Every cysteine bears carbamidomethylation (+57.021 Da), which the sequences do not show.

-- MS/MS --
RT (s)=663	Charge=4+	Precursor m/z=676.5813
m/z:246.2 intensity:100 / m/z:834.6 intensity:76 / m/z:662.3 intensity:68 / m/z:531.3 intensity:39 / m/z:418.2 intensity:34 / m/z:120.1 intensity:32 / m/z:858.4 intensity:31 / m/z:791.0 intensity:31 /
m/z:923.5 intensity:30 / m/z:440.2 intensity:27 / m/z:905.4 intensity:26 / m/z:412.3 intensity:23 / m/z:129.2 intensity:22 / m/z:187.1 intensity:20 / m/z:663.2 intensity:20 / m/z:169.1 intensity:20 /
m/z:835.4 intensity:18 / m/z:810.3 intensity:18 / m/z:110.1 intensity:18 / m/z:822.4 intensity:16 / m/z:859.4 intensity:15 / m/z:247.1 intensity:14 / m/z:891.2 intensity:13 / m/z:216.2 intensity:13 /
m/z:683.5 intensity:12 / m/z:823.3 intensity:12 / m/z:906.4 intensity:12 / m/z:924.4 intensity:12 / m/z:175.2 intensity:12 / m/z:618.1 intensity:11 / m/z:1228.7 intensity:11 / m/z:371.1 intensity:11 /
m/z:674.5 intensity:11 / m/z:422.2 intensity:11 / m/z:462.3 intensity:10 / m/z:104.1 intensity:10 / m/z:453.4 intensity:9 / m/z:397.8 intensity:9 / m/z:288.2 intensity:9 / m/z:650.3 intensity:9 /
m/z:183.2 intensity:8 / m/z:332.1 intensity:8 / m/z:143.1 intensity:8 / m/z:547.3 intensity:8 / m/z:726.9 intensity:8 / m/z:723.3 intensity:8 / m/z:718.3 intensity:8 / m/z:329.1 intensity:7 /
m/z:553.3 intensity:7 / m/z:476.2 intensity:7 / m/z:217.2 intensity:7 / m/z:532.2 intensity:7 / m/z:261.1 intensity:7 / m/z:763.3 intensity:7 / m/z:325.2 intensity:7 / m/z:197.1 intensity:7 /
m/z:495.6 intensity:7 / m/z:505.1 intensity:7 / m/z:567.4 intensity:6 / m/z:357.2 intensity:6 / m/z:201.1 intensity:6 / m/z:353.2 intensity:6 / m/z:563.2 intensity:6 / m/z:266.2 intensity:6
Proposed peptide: SKMEAAGFTISGASHPICPVMLGDAR
Confidence in the match: very strong, 99%
Precursor error: -0.7 ppm
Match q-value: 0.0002
Order taken from the database: S1-K2, M3-E4, A6-F8, G12-A13, P16-C18, P19-V20, G23-D24
Labelled peaks: 246.2 (y(2)), 834.6 (y(16)++), 662.3 (y(6)), 531.3 (y(5)), 418.2 (y(4)), 120.1 (Imm-F), 858.4 (y(8)), 791.0 (y(15)++), 923.5 (b(9) or b(18)++), 905.4 (b(9)-H2O), 663.2 (y(6) M+1), 110.1 (Imm-H), 822.4 (b(8)), 859.4 (y(8) M+1), 891.2 (y(17)++), 216.2 (b(2)), 683.5 (y(12)++), 175.2 (y(1)), 1228.7 (y(11)), 462.3 (b(9)++), 104.1 (Imm-M), 547.3 (b(5)), 726.9 (y(13)++), 329.1 (b(3)-H2O), 476.2 (b(4)), 532.2 (y(5) M+1), 266.2 (y(5)++)

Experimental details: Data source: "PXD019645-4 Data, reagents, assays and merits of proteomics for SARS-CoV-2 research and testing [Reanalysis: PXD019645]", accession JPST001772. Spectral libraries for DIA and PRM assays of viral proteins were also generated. Proteins were digested with trypsin. MS used: Orbitrap Fusion Lumos. MS2 resolution: low (0.5 m/z tolerance).